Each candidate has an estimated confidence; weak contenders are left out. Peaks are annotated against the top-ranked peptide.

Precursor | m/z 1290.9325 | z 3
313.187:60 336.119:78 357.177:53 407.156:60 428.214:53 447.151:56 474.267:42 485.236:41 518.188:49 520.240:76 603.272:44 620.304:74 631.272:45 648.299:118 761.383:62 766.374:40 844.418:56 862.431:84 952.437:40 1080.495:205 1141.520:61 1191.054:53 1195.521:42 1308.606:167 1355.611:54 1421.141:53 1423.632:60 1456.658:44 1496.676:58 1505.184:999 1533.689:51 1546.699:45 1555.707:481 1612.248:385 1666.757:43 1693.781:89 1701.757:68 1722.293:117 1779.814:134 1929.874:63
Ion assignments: {"474.267": "y4", "766.374": "y6 +YE", "952.437": "y8 +GE", "1080.495": "y9 +Q", "1195.521": "y10 +D", "1308.606": "y11 +L", "1423.632": "y12 +D", "1666.757": "y15 +SGV", "1141.520": "y20 2+", "1191.054": "y21 2+ +V", "1355.611": "y24 2+ +EAE", "1421.141": "y25 2+ +M", "1456.658": "y26 2+ +A", "1505.184": "y27 2+ +P", "1555.707": "y28 2+ +T", "1612.248": "y29 2+ +L", "1693.781": "y30 2+ +Y", "1722.293": "y31 2+ +G", "1779.814": "y32 2+ +D", "313.187": "b3 +ALQ", "428.214": "b4 +D", "485.236": "b5 +G", "648.299": "b6 +Y", "761.383": "b7 +L", "862.431": "b8 +T", "1496.676": "y27-NH3 2+", "1546.699": "y28-H2O 2+", "631.272": "b6-NH3", "844.418": "b8-H2O", "620.304": "a6", "336.119": "internal-DGY", "357.177": "internal-LQD"}
Assignment: ALQDGYLTPAMEAEVGRLC(cam)ESGVDLDQGEYEALDR [99%]
PTMs: carbamidomethylation on C19; Formula: C163H256N44O61S2; Monoisotopic mass: 3869.7724 Da; Precursor error: +0.8 ppm; Share of listed intensity explained: 89%; Bond coverage: 19 of 34; From protein: Slr1970 protein (slr1970, P74113)

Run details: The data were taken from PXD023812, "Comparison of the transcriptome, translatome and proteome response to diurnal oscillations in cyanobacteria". This one is from Synechocystis sp. PCC 6803 substr. GT-I. The sample: strain: PCC 6803 substrain GT-I; material: cells; medium: BG-11; setting: turbidostat photobioreactor, artificial day-night light regime, 7% CO2. Protein digestion was performed with trypsin. The instrument was Q Exactive HF, and the fragmentation method was HCD.